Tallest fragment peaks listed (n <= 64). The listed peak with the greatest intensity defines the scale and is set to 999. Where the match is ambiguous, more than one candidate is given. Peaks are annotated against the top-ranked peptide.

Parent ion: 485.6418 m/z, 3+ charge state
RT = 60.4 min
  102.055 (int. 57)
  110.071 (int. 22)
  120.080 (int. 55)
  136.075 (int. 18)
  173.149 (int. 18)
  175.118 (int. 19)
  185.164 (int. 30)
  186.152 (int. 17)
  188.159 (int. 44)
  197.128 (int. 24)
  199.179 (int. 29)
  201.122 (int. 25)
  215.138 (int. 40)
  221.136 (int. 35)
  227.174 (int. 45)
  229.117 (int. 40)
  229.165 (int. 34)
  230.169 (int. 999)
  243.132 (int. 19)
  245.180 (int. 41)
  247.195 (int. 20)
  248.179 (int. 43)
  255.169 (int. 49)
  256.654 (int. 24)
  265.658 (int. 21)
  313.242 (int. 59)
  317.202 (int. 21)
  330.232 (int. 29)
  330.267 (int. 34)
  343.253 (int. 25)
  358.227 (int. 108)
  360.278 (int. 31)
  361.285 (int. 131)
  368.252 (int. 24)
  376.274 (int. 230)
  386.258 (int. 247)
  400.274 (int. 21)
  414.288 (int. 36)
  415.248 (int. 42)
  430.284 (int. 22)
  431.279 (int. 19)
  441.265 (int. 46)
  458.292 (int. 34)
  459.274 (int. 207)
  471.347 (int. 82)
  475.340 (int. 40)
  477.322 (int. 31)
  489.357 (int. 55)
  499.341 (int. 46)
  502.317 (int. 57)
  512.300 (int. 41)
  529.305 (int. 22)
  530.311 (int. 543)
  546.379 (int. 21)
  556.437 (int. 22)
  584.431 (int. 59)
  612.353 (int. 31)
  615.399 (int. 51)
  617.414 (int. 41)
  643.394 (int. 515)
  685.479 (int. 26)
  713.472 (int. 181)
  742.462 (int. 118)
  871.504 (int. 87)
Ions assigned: none made
Assignment: not identified
Neutral mass: 1453.904 Da

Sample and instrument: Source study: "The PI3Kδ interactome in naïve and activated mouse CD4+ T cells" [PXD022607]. The sample was obtained from Mus musculus. Recorded for this sample: material: CD4+ T cell blasts; extract: streptavidin affinity purification; mixed: p110δ-AviTag vs control pull-down, unstimulated vs TCR-stimulated. Protease for the digest: trypsin. These are HCD spectra acquired on Q Exactive Plus.